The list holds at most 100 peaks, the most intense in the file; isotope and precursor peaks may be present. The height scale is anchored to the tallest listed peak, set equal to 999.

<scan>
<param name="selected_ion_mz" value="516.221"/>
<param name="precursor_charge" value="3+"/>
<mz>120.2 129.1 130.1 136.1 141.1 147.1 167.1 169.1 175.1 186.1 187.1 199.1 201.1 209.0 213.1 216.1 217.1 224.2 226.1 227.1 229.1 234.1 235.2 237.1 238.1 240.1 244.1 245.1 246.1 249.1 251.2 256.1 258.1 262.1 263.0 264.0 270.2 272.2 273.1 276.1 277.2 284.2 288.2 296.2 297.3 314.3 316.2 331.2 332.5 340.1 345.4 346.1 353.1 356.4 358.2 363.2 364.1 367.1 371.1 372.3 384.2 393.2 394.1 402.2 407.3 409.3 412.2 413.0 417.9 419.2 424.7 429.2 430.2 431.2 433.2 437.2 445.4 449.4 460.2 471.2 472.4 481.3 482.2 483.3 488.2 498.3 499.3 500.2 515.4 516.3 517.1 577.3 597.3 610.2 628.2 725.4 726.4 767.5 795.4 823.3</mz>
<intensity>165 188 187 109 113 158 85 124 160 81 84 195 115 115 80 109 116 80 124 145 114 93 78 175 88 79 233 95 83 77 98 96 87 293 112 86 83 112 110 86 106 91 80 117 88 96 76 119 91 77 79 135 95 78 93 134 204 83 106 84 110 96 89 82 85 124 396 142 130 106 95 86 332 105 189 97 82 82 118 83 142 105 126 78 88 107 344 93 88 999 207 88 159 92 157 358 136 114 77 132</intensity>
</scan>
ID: FNFESVPES[Phospho]PGEK
Conf.: 99%
Modified residues: phosphorylation on S9; Chemical formula: C66H96N15O26P; Calculated mass: 1545.6389 Da; Organism: Mus musculus; Observed mass: 1545.641 Da
Ions assigned: immonium F = 120.2; y1 = 147.1; a2 = 234.1; b2 = 262.1; y2 = 276.1; b3 = 409.3; y7(2+) = 412.2; y4 = 430.2; y4 iso1 = 431.2; y5-H3PO4 = 499.3; y5-H3PO4 iso1 = 500.2; y5 = 597.3; y7 = 823.3

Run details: Source species: Mus musculus. The mass spectrometer used for acquisition was Orbitrap Fusion Lumos. Fragment masses are of low resolution, good to about 0.5 m/z.